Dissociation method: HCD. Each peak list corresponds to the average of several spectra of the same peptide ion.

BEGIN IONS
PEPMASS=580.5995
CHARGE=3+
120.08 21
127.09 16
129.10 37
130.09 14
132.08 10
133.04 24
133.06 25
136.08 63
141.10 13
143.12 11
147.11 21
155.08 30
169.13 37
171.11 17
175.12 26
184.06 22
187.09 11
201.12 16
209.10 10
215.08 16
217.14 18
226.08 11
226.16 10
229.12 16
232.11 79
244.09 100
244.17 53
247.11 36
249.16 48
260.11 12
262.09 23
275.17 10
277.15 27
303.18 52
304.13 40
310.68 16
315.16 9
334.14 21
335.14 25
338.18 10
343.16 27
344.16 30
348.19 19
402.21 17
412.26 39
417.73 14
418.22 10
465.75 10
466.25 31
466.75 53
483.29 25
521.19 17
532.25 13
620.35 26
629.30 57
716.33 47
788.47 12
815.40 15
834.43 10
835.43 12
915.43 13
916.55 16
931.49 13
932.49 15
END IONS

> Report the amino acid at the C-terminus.
R, arginine.

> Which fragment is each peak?
175.12 [y1+ +R] | 303.18 [y2+ +Q] | 532.25 [y4+ +ND] | 629.30 [y5+ +P] | 315.16 [y5++] | 716.33 [y6+ +S] | 815.40 [y7+ +V] | 277.15 [b2+ +YL] | 348.19 [b3+ +A] | 249.16 [a2+] | 133.04 [C(cam) immonium] | 136.08 [Y immonium]

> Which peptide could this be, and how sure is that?
YLAIGC[+57.0215]SC[+57.0215]VSPNDQR [99%]

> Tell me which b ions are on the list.
b2 and b3.

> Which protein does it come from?
Putative dehydratase subunit YjiM (yjiM, P39384), residues 297 to 311.

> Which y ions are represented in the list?
y1, y2, y4, y5, y6 and y7.